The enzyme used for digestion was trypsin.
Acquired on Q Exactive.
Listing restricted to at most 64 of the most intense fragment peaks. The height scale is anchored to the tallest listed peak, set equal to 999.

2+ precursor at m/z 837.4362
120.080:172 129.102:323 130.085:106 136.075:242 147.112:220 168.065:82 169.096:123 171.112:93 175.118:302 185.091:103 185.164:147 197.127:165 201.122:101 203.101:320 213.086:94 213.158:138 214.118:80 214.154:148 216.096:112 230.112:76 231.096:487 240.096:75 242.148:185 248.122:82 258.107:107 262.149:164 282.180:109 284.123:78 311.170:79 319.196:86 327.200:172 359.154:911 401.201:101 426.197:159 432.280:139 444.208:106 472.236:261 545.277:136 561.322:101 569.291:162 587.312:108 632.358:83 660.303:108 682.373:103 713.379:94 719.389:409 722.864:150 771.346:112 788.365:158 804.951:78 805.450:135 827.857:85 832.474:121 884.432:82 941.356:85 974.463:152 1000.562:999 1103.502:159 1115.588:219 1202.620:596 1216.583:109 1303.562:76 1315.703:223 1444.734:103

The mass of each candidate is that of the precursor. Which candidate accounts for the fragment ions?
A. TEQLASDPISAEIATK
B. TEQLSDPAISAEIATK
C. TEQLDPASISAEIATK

B (TEQLSDPAISAEIATK). Compare the matched b and y ions: 12 for A, 15 for B and 12 for C.

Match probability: 0.99
Marked peaks:
ion	m/z
y10	1000.562
b3	359.154
y12	1202.620
b2	231.096
y7	719.389
y1-H2O	129.102
a2	203.101
b4	472.236
y13	1315.703
y1	147.112
y11	1115.588
QL internal	242.148
PAISAE internal	569.291
QL-CO internal	214.154
y4	432.280
PA internal	169.096
y8	832.474
b7	771.346
PAI internal	282.180
EQ internal	258.107
y1-NH3	130.085
QLSD internal	444.208
ISAE internal	401.201
y5	561.322
LS internal	201.122
b2-H2O	213.086
y14-H2O²⁺	713.379
y3	319.196
y6	632.358
DPA internal	284.123
EQ-CO internal	230.112
EQ-H2O internal	240.096
Apparently also in the isolation window: LVNMLESVQDNQQR, 2+, precursor 837.42. Ions: y1 175.118, b2 213.158, b3 327.200, y4 545.277, y5 660.303, y6 788.365, y8 974.463, y9 1103.502, y10 1216.583